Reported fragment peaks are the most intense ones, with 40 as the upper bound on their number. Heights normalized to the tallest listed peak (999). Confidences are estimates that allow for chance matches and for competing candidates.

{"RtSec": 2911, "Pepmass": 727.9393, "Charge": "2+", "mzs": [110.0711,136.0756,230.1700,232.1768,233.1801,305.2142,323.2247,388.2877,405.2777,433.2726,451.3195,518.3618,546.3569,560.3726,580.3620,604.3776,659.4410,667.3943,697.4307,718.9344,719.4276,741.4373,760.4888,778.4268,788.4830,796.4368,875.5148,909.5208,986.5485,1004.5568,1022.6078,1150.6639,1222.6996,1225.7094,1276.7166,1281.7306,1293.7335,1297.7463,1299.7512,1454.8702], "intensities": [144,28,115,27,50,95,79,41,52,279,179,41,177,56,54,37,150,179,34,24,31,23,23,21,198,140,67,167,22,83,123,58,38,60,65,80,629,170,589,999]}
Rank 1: [+304.2071]-QILESEK[+304.2071]
Est. probability: 99%
Mods: a TMTpro tag on the N-terminus and a TMTpro tag on K7; Formula: C52[13C]14H113N11[15N]4O20; Mass error: +0.2 ppm; Share of listed intensity explained: 57%; Bond coverage: 6 of 6; Measured neutral mass: 1453.864 Da; Order taken from the database: none
Fragment annotation: intact tag at 305.21, a1 at 405.28, b1 at 433.27, y1 at 451.32, a2 at 518.36, b2 at 546.36, y2 at 580.36, b3 at 659.44, y3 at 667.39, precursor-H2O++ at 718.93, precursor-NH3++ at 719.43, a4 at 760.49, y4-H2O at 778.43, b4 at 788.48, y4 at 796.44, b5 at 875.51, y5 at 909.52, b6-H2O at 986.55, b6 at 1004.56, y6 at 1022.61, precursor at 1454.87

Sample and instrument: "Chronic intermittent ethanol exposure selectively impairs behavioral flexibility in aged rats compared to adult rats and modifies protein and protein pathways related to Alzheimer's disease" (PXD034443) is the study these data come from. Sample species: Rattus norvegicus. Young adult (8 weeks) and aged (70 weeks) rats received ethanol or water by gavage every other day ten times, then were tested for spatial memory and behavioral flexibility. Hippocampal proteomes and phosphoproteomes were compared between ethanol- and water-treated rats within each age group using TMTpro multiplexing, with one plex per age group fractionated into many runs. Conditions of this sample: material: hippocampus; time: young adult (8 weeks old at start); tmt mix: ethanol gavage and water gavage rats; fraction: 24. Enzymatic digestion was performed using trypsin. The instrument used was Q Exactive HF.